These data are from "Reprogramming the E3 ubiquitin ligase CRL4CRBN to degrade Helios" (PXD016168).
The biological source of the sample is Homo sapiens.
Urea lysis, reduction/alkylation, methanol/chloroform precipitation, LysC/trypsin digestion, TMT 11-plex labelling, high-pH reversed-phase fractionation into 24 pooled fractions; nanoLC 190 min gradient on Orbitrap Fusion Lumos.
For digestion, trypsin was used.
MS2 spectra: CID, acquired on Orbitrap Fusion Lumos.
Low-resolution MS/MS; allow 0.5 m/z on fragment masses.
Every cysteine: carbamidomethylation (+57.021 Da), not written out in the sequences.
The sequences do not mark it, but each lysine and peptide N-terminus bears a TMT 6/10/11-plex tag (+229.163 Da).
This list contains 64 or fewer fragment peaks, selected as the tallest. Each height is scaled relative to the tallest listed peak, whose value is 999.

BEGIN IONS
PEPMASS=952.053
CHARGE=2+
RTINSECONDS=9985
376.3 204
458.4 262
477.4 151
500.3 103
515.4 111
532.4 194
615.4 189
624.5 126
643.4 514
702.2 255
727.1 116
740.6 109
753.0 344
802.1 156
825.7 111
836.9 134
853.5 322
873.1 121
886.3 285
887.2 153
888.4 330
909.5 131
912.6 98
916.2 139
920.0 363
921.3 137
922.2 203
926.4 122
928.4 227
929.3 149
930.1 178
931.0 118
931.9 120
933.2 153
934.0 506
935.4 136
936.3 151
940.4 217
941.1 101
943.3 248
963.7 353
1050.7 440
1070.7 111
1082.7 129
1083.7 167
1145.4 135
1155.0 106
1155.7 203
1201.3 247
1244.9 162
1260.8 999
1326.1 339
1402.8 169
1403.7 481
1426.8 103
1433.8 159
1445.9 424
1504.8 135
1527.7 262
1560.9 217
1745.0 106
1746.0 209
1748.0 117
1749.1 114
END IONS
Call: IN[Deamidated]GQPISPELFTK
Match confidence: 0.99
Modifications: deamidation on N2; Calculated mass: 1902.0868 Da; Backbone bonds with an ion: 10 of 12; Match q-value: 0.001; Source protein: Folylpolyglutamate synthase, mitochondrial (FPGS, Q05932); Position in protein: 142-154; Organism: Homo sapiens; Residues whose order the peaks leave open: P8-L10
Peak identities: [(376.3, "y1"), (458.4, "b2"), (477.4, "y2"), (515.4, "b3"), (615.4, "a4"), (624.5, "y3"), (643.4, "b4"), (740.6, "b5"), (853.5, "b6"), (912.6, "a7"), (940.4, "b7"), (943.3, "parent-18^2"), (963.7, "y6"), (1050.7, "y7"), (1260.8, "y9"), (1426.8, "b11"), (1445.9, "y11"), (1560.9, "y12")]